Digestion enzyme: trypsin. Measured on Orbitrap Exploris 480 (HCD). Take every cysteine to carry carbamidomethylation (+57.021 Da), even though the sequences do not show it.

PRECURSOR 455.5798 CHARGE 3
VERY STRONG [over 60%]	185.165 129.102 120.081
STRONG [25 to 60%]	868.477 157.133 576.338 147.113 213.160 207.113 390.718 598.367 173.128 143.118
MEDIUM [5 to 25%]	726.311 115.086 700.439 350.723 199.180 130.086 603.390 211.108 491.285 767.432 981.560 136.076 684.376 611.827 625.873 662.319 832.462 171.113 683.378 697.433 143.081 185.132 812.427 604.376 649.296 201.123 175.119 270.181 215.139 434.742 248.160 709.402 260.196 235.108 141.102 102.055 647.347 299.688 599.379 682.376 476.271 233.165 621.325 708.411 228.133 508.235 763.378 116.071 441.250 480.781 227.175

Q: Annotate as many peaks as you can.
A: 147.113 = y1; 260.196 = y2; 832.462 = y7; 480.781 = y8²⁺; 611.827 = y10²⁺; 647.347 = y11²⁺; 143.081 = b2; 129.102 = y1-H2O; 130.086 = y1-NH3; 115.086 = a2; 102.055 = E immonium; 120.081 = F immonium

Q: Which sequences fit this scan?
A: AAFDKGIECILK [confident]
Probable co-eluting peptide: LVGLITYKDITK [z=3] - 213.160 = b2; 248.160 = y2; 270.181 = b3; 476.271 = y4; 767.432 = y6; 868.477 = y7; 981.560 = y8